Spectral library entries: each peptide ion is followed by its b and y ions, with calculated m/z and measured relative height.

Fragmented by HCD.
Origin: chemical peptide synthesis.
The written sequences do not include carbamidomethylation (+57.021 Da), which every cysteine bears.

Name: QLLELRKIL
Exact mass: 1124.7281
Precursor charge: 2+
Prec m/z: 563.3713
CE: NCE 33
m/z        Abundance  Annotation
884.593    100        y7
771.509    51         y6
642.466    32         y5
242.150    16         b2
497.824    15         b8²⁺
529.382    14         y4
132.102    13         y1
997.677    13         y8
442.800    8          y7²⁺
499.342    7          y8²⁺
881.557    7          b7
245.186    6          y2
355.234    6          b3
373.281    3          y3
441.282    3          b7²⁺
END

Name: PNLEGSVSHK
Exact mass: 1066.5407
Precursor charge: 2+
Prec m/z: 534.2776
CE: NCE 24
m/z        Abundance  Annotation
856.452    100        y8
212.103    93         b2
614.326    76         y6
743.368    62         y7
970.495    43         y9
325.187    41         b3
454.230    34         b4
485.751    24         y9²⁺
371.204    15         y3
921.442    15         b9
147.113    14         y1
284.172    11         y2
461.225    10         b9²⁺
557.304    9          y5
784.384    5          b8
END

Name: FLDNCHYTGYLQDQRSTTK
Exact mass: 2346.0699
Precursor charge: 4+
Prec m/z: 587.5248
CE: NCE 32
m/z        Abundance  Annotation
696.313    100        y17³⁺
734.329    47         b18³⁺
734.008    41         y18³⁺
360.704    22         y6²⁺
699.355    16         y12²⁺
657.971    14         y16³⁺
780.886    14         y13²⁺
261.160    13         b2
147.113    11         y1
849.416    9          y14²⁺
648.831    9          y11²⁺
619.956    8          y15³⁺
835.427    6          y7
175.108    6          y3²⁺
538.788    5          y9²⁺
566.613    5          y14³⁺
963.485    5          y8
482.246    4          y8²⁺
929.431    4          y15²⁺
720.400    4          y6
248.160    3          y2
1076.569   2          y9
436.240    2          y4
592.341    1          y5
376.187    1          b3
418.217    1          y7²⁺
394.163    1          b6²⁺
349.208    1          y3
END

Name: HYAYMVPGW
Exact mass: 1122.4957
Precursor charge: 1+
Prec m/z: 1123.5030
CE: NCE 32
m/z        Abundance  Annotation
301.130    100        b2
765.339    95         b6
666.270    84         b5
535.230    72         b4
372.167    44         b3
359.171    36         y3
END